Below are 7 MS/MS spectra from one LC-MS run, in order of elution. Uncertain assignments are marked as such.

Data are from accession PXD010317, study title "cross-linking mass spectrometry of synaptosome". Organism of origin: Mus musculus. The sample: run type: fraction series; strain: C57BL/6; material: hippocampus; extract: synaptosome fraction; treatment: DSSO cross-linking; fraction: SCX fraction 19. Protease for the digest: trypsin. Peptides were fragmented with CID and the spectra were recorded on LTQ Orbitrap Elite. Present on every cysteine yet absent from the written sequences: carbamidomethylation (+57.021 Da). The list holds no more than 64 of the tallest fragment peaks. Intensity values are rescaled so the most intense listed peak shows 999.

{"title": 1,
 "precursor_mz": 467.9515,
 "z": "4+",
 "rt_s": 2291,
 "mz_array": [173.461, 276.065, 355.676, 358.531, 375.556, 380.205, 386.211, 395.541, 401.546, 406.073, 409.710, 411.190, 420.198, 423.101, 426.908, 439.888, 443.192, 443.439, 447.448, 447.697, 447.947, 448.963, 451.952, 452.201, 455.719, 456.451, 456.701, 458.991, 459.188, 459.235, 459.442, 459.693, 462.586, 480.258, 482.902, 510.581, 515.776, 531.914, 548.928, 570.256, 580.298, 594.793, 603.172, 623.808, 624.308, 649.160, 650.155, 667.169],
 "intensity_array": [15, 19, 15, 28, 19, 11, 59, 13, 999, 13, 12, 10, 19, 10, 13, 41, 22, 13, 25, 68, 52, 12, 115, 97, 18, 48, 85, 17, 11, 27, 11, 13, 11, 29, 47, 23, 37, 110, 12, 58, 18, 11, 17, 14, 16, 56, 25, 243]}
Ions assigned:
ion	m/z
y7(2+)	409.710
y9(3+) +RV	358.531
y10(3+) +E	401.546
y11(3+) +D	439.888
y12(3+) +E	482.902
y13(3+) +M(ox)	531.914
y14(3+) +D	570.256
b2 +CD	276.065
b3 +M(ox)	423.101
b5 +ED	667.169
b5-CH4SO	603.172
b5-H2O	649.160
parent-CH4SO(4+)	451.952
parent-CH4SO(4+) iso1	452.201
Interpretation: CDM(ox)EDERVVS(fo)SERGR, probability 45%; else CDM(ox)EDERVVSS(fo)ERGR, probability 40%; else something unlisted, probability 15%
Same sequence; the site is what is uncertain.

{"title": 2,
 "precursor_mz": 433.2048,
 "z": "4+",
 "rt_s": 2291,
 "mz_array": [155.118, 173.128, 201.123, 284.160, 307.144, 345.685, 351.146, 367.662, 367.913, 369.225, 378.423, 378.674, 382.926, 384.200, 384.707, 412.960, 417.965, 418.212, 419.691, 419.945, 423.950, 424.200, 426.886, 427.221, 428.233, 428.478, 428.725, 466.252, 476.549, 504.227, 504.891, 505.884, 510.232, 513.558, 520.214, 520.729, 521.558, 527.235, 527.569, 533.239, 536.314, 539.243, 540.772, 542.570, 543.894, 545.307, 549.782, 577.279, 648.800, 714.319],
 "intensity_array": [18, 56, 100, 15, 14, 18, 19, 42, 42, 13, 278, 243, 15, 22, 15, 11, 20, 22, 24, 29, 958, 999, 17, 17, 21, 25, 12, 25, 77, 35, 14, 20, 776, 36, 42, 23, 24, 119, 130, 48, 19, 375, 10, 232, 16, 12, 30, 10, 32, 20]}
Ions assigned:
ion	m/z
y2 +CK	307.144
y5(2+) +PCH	351.146
y11(2+)	648.800
y12(2+) +M	714.319
y12(3+)	476.549
y13(3+) +T	510.232
y13(4+)	382.926
y14(3+) +S	539.243
b2 +LS	201.123
b6(2+)	345.685
b3-H2O	284.160
b8-H2O(2+)	428.725
a2	173.128
Interpretation: LSTMTRPSPGPCHCK isolated at M+1, probability 98%

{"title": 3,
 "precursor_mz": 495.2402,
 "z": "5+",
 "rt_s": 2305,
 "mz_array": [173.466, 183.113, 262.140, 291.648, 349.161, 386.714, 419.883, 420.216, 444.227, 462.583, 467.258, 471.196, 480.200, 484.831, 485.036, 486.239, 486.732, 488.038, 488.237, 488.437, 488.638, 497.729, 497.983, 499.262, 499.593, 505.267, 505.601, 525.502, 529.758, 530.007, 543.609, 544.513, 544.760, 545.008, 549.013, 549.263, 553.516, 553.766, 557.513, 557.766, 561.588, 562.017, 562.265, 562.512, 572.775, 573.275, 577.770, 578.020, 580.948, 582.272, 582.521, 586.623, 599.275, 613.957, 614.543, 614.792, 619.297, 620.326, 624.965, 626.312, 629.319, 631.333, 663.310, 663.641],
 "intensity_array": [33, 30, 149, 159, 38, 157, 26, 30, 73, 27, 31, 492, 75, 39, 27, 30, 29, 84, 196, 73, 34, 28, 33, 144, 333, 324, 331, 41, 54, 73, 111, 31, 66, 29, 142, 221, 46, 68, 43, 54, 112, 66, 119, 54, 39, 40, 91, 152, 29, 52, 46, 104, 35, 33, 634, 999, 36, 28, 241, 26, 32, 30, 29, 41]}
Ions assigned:
ion	m/z
y2 +DK	262.140
y4 +PE	488.237
y7(2+) +GVK	386.714
y8(2+) +D	444.227
y10(2+) +EQ	572.775
y11(2+) +I	629.319
y11(3+)	419.883
y12(3+) +K	462.583
y13(3+) +Q	505.267
y14(3+) +D	543.609
y15(3+) +E	586.623
y16(3+) +D	624.965
y17(3+) +N(deam)	663.310
b8(2+)	480.200
b4-H2O	467.258
b5-H2O(2+)	291.648
b6-H2O(2+)	349.161
b8-H2O(2+)	471.196
b10-H2O(2+)	599.275
y11(3+) iso1	420.216
y13(3+) iso1	505.601
y10(2+) iso1	573.275
y17(3+) iso1	663.641
Interpretation: QVEKN(deam)DEDQKIEQDGVKPEDK, probability 75%; else Q(deam)VEKNDEDQKIEQDGVKPEDK, probability 10%; else something unlisted, probability 15%
Same sequence; the site is what is uncertain.

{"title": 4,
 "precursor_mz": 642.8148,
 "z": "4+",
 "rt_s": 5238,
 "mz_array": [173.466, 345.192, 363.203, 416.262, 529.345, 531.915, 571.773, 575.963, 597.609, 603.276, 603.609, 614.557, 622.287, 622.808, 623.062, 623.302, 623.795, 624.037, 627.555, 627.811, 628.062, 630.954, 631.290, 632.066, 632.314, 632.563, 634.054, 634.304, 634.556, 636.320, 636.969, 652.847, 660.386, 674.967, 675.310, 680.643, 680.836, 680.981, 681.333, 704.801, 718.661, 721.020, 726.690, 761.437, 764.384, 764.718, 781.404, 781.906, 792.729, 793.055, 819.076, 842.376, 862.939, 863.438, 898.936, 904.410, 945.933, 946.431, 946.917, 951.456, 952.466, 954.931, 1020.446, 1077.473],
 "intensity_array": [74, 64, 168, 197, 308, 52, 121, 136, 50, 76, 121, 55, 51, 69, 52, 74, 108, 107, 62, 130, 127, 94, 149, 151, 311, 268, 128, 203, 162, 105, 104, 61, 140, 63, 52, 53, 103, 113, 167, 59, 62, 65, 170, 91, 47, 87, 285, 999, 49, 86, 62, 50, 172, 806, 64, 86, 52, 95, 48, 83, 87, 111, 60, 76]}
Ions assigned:
ion	m/z
y3 +LQR	416.262
y4 +L	529.345
y5 +M	660.386
y6 +T	761.437
y11(2+)	652.847
y18(3+)	726.690
y19(3+) +L	764.384
b15(2+)	904.410
b15(3+)	603.276
b16(2+) +T	954.931
b16(3+)	636.969
b17(2+) +M	1020.446
b17(3+)	680.643
b10-H2O(2+)	623.795
b16-H2O(2+)	945.933
b16-NH3(2+)	946.431
a3	363.203
b15(3+) iso1	603.609
b17(3+) iso1	680.981
y19(3+) iso1	764.718
Interpretation: (carb)-AYLHNEQEHVRGDSQTMLLQR, probability 25%; else something unlisted, probability 75%

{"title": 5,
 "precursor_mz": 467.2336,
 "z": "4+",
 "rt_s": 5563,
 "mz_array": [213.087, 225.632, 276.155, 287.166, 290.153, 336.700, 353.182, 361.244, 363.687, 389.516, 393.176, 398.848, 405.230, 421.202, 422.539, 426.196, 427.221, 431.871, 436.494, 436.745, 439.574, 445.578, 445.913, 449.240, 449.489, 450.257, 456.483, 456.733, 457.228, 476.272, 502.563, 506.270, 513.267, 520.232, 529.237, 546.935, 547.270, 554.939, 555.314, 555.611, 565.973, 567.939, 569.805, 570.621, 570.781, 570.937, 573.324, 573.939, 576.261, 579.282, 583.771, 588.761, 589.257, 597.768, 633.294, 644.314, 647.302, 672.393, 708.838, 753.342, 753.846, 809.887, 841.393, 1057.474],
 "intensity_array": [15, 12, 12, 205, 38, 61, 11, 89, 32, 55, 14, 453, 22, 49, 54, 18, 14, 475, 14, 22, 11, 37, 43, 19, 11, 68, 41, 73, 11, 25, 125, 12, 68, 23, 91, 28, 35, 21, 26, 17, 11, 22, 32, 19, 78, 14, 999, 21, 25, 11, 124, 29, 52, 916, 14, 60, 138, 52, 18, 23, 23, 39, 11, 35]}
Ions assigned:
ion	m/z
y3 +LTK	361.244
y4 +D	476.272
y5 +P	573.324
y5(2+)	287.166
y6 +V	672.393
y6(2+)	336.700
y7(2+) +H	405.230
y9(2+) +SE	513.267
y10(2+) +D	570.781
y11(2+) +F	644.314
y12(2+) +E	708.838
b3 +(carb)-LRH	450.257
b3(2+)	225.632
b4(2+) +E	290.153
b5(2+) +F	363.687
b6 +D	841.393
b6(2+)	421.202
b8 +SE	1057.474
b8(2+)	529.237
b9(2+) +H	597.768
b9(3+)	398.848
b10(2+) +V	647.302
b10(3+)	431.871
b12(2+) +PD	753.342
b12(3+)	502.563
b13(2+) +L	809.887
b14(3+) +T	573.939
y5-H2O	555.314
b8-H2O(2+)	520.232
b9-H2O(2+)	588.761
b9-NH3(2+)	589.257
internal PD	213.087
internal PDLT	427.221
b12(2+) iso1	753.846
Interpretation: (carb)-LRHEFDSEHVPDLTK, probability 50%; else something unlisted, probability 50%

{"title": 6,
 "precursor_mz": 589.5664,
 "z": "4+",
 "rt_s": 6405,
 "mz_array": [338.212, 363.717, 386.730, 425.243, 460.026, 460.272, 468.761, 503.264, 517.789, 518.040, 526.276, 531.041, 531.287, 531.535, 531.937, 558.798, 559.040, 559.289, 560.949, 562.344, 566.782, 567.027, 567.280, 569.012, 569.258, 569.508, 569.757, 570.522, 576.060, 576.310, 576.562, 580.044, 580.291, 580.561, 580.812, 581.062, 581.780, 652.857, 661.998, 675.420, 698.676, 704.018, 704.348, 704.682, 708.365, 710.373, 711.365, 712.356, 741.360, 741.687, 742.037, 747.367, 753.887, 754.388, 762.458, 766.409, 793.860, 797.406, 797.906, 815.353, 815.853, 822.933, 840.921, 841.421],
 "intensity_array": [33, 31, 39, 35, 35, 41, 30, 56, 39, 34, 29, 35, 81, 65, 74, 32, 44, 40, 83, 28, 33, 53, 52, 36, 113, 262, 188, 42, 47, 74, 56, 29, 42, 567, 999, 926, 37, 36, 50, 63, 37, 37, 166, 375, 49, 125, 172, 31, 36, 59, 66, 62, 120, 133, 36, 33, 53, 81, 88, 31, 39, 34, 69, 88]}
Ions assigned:
ion	m/z
y10(2+)	652.857
y11(2+) +S(fo)	710.373
y12(2+) +S	753.887
y13(2+) +S	797.406
y13(3+)	531.937
y14(2+) +S	840.921
y14(3+)	560.949
b5	562.344
b6 +L	675.420
b6(2+)	338.212
b7 +S	762.458
b8(2+) +S	425.243
b9(2+) +S	468.761
b10(2+) +S(fo)	526.276
b14(2+)	766.409
b11-NH3(2+)	581.780
b13-NH3(2+)	708.365
y12(2+) iso1	754.388
y13(2+) iso1	797.906
y14(2+) iso1	841.421
Interpretation: TPHLILSSSS(fo)QRPVIYQWSK, probability 35%; else something unlisted, probability 65%

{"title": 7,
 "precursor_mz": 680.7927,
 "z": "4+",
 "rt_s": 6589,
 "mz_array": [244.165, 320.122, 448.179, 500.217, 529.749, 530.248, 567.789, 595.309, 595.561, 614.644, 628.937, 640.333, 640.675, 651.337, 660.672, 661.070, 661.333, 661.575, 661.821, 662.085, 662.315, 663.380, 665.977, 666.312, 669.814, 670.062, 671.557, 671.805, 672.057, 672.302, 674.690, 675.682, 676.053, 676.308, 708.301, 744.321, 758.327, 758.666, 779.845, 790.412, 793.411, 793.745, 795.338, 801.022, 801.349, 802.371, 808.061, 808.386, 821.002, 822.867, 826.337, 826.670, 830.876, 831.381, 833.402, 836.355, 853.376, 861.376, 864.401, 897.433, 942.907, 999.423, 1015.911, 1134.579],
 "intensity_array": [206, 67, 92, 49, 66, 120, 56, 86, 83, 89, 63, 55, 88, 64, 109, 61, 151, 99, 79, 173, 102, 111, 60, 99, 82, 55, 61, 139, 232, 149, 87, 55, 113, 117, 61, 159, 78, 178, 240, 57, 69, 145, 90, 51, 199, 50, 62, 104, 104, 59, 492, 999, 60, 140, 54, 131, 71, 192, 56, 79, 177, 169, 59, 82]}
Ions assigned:
ion	m/z
y2 +PK	244.165
y7	861.376
y12(2+)	744.321
y13(2+) +A	779.845
y15(2+) +YY	942.907
y15(3+)	628.937
y18(3+) +PYQ	758.327
y19(3+) +Q	801.022
b2 +TW(diox)	320.122
b3 +Q	448.179
b5 +PY	708.301
b6 +Q	836.355
b7 +Y	999.423
b19(3+)	826.337
y18(3+) iso1	758.666
b19(3+) iso1	826.670
Interpretation: TW(diox)QPYQYYATDCLHAFHM(ox)DPK, probability 40%; else something unlisted, probability 60%